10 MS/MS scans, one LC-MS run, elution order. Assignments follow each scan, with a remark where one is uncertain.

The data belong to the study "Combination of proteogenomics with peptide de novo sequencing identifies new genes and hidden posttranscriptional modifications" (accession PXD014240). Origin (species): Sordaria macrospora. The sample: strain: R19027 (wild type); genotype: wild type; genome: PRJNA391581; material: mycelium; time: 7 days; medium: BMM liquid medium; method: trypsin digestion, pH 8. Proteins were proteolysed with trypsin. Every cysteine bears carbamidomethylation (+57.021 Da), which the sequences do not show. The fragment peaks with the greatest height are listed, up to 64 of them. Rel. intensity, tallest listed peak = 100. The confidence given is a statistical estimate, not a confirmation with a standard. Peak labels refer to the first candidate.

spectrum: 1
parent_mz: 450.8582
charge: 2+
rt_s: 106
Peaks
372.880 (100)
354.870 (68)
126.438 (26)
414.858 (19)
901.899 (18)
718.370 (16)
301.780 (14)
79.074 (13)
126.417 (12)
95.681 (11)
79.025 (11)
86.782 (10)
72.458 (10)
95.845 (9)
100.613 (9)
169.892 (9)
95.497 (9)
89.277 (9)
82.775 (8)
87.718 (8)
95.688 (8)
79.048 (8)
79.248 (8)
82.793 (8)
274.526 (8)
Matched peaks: no assignments
Candidates, best first: not identified

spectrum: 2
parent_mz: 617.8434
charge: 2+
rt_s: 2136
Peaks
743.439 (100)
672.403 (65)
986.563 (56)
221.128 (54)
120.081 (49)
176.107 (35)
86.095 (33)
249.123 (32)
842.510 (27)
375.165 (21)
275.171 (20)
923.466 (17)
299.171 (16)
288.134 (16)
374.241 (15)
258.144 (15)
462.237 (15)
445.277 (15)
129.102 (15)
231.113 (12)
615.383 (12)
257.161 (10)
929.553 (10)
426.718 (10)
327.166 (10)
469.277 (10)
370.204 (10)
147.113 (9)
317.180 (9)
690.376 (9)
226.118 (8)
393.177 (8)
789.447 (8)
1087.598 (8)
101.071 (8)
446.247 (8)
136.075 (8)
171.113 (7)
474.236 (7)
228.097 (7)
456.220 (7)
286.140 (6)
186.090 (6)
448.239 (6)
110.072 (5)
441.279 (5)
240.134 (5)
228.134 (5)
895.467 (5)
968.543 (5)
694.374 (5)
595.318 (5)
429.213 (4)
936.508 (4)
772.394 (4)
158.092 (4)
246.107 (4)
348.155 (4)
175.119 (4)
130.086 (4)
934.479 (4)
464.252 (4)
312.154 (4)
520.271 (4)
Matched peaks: no assignments
Candidates, best first: none found

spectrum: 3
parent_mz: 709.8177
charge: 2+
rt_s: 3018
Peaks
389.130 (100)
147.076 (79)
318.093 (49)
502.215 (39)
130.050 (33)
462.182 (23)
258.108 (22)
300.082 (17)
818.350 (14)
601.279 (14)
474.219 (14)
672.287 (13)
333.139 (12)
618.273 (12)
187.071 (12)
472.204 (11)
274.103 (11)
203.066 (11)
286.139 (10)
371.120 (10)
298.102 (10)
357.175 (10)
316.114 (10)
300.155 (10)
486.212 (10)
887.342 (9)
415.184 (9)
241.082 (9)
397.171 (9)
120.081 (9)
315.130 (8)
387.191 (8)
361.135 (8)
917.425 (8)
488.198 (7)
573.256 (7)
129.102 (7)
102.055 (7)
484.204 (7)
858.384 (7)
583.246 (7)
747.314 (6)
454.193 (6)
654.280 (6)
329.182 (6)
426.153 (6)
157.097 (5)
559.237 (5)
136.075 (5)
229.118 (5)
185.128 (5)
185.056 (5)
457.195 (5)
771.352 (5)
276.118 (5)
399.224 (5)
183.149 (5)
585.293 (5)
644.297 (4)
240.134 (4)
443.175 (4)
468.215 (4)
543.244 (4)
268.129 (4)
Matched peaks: no assignments
Candidates, best first: unknown

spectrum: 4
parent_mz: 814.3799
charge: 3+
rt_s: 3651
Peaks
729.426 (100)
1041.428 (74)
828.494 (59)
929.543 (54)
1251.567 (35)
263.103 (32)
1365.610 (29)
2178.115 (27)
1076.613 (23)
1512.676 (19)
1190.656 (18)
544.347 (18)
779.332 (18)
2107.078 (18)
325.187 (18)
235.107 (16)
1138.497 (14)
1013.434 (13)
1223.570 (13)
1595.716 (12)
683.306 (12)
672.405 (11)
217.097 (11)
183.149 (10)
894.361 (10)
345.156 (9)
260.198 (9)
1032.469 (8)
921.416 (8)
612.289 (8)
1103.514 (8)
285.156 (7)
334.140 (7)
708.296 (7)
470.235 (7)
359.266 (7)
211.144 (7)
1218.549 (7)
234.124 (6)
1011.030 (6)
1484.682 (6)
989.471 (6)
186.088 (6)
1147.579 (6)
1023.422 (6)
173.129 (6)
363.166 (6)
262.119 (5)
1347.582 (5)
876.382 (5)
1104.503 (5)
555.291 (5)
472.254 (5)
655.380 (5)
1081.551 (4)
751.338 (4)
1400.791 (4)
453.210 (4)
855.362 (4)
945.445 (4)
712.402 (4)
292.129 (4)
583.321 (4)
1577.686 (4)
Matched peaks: no assignments
Candidates, best first: unidentified
Seems to contain ions of: FDASYDRGEPLNFTVGQGQVIK, charge 3, m/z 814.41; its peaks: y2 260.198, b2 263.103, b3 334.140, y3 359.266, y5 544.347, y6 672.405, y7 729.426, y8 828.494, b7 855.362, y9 929.543, b9 1041.428, y10 1076.613, y11 1190.656, b11 1251.567, b12 1365.610, y13 1400.791, b13 1512.676

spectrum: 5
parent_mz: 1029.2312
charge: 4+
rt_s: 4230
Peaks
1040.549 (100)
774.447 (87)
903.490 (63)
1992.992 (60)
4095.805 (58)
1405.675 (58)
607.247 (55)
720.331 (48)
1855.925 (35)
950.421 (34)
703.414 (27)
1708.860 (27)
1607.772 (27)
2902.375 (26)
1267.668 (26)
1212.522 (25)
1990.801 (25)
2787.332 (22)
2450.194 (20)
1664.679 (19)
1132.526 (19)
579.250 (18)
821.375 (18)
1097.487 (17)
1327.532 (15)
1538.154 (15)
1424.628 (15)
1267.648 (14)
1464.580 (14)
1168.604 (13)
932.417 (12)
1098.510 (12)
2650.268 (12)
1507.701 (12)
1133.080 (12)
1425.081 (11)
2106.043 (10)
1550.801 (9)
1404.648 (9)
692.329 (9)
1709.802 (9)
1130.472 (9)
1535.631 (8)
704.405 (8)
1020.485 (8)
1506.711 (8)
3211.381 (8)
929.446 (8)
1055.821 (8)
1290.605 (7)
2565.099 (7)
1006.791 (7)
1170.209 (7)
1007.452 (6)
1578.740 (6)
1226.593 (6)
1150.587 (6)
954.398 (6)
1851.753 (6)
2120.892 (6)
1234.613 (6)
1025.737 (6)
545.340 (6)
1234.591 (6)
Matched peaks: no assignments
Candidates, best first: no confident match

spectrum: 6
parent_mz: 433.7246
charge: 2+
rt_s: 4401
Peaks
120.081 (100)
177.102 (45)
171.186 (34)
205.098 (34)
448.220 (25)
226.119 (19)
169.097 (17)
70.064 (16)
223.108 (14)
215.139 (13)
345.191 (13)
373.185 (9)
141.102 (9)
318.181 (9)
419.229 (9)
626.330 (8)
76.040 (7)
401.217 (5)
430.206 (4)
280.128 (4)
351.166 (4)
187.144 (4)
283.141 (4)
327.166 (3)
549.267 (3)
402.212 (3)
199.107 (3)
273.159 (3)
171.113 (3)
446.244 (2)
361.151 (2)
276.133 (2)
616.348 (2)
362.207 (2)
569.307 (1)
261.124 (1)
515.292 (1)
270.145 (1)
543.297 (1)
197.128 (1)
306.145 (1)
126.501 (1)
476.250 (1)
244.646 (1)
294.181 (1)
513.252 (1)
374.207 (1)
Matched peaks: no assignments
Candidates, best first: no peptide assigned

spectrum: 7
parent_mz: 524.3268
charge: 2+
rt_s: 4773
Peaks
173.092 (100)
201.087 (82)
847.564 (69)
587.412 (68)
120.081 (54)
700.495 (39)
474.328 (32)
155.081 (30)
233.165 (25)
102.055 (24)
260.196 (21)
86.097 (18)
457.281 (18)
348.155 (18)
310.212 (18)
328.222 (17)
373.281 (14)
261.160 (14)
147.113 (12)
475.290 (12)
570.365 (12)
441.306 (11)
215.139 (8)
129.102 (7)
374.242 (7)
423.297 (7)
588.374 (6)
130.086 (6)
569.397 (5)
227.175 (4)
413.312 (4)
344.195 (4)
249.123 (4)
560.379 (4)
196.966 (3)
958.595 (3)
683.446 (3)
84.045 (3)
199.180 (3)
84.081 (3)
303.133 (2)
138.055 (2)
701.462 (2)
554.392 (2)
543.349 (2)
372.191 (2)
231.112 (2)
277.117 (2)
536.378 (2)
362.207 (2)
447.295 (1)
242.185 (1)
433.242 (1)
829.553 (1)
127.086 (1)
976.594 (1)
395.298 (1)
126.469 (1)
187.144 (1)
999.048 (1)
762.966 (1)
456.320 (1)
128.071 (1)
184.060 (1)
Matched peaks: no assignments
Candidates, best first: not identified

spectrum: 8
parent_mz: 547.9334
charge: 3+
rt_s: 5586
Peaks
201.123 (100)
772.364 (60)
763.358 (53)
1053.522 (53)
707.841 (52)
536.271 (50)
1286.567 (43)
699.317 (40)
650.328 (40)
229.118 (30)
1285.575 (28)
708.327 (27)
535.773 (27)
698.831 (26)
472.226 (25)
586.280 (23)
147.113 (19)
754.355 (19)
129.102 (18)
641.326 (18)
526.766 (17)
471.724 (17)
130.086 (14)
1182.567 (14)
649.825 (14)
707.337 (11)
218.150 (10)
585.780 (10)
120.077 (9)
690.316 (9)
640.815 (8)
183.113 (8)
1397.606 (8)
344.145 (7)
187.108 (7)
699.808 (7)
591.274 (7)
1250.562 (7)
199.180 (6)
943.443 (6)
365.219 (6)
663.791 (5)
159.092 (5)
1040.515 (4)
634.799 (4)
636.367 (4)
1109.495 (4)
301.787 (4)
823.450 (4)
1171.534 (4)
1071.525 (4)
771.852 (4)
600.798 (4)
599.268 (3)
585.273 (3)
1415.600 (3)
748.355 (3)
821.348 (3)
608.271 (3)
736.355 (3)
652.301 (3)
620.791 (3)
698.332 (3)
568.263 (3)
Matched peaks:
147.113 y1 +K
218.150 y2 +A
707.337 y12^2+
229.118 b2 +ID
129.102 y1-H2O
130.086 y1-NH3
698.332 y12-H2O^2+
698.831 y12-NH3^2+
568.263 b5-H2O
201.123 a2
344.145 internal DEV
Candidates, best first:
#1 IDEVESQYKATCAK: 0.35
#2 another sequence or form: 0.65

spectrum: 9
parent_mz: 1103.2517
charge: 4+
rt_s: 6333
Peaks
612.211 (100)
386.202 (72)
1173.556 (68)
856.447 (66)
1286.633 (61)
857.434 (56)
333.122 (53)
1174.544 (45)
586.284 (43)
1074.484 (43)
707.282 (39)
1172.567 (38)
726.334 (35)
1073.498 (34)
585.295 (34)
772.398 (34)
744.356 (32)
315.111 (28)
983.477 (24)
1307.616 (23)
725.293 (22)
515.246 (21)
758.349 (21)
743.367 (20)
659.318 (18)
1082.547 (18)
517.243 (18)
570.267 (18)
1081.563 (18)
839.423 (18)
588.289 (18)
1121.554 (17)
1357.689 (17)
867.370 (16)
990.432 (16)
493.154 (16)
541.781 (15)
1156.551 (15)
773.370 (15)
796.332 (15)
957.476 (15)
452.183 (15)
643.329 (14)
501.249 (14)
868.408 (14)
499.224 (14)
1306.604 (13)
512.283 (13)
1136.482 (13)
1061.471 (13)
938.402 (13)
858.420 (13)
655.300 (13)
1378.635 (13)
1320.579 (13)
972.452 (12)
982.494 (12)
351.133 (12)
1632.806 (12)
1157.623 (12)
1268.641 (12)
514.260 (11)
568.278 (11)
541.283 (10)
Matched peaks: no assignments
Candidates, best first: none found

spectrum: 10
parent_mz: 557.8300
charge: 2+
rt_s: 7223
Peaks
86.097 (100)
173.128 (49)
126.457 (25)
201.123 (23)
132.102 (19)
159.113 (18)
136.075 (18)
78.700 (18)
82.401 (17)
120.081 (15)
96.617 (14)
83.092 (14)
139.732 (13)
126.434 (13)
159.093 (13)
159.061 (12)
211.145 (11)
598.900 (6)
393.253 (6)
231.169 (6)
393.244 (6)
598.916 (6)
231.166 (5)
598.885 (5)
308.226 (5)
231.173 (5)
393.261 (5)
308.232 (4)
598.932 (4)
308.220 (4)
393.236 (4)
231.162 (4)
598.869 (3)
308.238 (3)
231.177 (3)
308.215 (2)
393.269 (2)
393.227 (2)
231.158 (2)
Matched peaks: no assignments
Candidates, best first: no confident match